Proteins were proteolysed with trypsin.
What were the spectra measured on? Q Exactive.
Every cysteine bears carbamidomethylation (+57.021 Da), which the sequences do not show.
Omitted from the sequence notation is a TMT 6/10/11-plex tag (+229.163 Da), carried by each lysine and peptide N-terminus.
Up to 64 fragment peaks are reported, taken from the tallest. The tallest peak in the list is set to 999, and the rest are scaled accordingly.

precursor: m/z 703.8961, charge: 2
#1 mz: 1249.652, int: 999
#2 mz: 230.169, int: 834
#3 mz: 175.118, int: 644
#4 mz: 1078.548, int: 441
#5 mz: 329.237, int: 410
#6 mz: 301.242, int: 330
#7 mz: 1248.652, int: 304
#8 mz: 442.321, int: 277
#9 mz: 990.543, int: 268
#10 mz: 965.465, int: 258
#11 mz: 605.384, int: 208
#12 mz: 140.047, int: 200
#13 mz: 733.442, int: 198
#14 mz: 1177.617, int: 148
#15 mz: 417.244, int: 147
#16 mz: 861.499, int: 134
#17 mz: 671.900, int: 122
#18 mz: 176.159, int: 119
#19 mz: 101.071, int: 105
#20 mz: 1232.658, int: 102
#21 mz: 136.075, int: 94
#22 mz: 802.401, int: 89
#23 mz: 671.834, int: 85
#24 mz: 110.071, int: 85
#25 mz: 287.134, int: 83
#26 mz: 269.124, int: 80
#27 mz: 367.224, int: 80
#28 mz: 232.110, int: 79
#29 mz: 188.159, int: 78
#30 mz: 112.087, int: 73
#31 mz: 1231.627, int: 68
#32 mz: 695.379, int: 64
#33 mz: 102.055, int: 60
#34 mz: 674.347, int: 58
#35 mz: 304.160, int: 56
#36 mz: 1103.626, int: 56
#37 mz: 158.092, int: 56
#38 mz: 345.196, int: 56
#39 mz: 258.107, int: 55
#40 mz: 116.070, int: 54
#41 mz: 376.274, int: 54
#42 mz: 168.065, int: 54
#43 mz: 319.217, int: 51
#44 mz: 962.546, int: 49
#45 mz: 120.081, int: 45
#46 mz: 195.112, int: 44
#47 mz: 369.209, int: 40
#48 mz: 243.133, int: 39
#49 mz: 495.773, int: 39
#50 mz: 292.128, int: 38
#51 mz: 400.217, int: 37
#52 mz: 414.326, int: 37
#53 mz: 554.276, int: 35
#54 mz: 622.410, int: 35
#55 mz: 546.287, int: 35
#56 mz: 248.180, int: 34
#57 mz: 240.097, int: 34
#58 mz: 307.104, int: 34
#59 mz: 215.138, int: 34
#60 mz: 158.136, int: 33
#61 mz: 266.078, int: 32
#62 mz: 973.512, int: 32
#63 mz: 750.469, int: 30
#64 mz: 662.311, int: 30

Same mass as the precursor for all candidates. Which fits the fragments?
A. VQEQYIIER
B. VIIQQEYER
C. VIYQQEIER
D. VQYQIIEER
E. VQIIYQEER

Chosen: C (VIYQQEIER). Tally of matched b and y ions: 8 for A, 8 for B, 16 for C, 8 for D and 6 for E.

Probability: 99%
Fragment annotation: imm Q at 101.07 | imm E at 102.06 | imm R-NH3 at 112.09 | imm Y at 136.08 | y1-NH3 at 158.09 | y1 at 175.12 | internal-EI-CO at 215.14 | tag ion at 230.17 | internal-QE-H2O at 240.10 | internal-EI at 243.13 | internal-QE at 258.11 | y2-NH3 at 287.13 | internal-YQ at 292.13 | a1 at 301.24 | y2 at 304.16 | b1 at 329.24 | y3-NH3 at 400.22 | a2 at 414.33 | y3 at 417.24 | b2 at 442.32 | y4 at 546.29 | b3 at 605.38 | y5 at 674.35 | precursor-NH3++ at 695.38 | b4 at 733.44 | y6 at 802.40 | b5 at 861.50 | a6 at 962.55 | y7 at 965.47 | b6-NH3 at 973.51 | b6 at 990.54 | y8 at 1078.55 | b7 at 1103.63 | b8 at 1232.66